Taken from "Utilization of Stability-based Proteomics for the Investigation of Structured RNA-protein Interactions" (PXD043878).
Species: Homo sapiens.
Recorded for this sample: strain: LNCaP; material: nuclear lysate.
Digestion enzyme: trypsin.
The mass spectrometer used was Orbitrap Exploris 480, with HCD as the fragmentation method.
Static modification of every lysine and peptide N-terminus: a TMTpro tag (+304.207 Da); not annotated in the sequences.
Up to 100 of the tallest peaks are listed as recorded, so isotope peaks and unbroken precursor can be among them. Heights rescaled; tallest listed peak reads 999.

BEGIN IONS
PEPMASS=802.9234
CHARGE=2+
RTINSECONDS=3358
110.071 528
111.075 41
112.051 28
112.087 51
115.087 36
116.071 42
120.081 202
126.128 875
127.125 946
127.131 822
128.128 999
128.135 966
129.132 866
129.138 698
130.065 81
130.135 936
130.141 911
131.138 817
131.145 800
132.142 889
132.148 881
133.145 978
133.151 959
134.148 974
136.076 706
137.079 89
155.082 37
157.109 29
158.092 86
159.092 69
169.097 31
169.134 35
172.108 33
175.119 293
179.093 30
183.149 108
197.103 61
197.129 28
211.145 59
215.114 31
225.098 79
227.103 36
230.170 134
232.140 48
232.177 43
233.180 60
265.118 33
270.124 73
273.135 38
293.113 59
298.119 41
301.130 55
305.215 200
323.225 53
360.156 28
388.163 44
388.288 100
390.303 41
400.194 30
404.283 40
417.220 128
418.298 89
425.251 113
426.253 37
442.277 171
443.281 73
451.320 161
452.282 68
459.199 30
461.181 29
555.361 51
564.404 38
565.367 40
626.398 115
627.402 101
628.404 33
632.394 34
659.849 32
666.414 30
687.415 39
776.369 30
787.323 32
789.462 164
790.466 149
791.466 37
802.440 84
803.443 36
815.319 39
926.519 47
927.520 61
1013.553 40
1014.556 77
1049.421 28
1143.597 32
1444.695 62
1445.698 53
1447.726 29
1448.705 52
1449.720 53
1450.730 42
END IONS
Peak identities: 112.087 (imm(R-NH3)) | 120.081 (imm(F)) | 126.128 (reporter) | 127.125 (reporter) | 127.131 (reporter) | 128.128 (reporter) | 128.135 (reporter) | 129.132 (reporter) | 129.138 (reporter) | 130.135 (reporter) | 130.141 (reporter) | 131.138 (reporter) | 131.145 (reporter) | 132.142 (reporter) | 132.148 (reporter) | 133.145 (reporter) | 133.151 (reporter) | 134.148 (reporter) | 136.076 (imm(Y)) | 137.079 (imm(Y)+i) | 157.109 (y(1)-H2O) | 158.092 (y(1)-NH3) | 175.119 (y(1)) | 305.215 (whole tag) | 360.156 (internal-PFD) | 400.194 (y(3)-NH3) | 417.220 (y(3)) | 452.282 (b(1)) | 565.367 (b(2)) | 666.414 (b(3)) | 776.369 (y(6))
Plausible peptides:
1. FITYPFDQNR 99%
Molecular formula: C69[13C]7H110N16[15N]2O20
Calculated monoisotopic mass: 1603.8319 Da
Cleavages seen: 6 of 9
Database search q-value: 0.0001
Observed mass: 1603.832 Da
Order not fixed by the main ion series: P5-D7, Q8-N9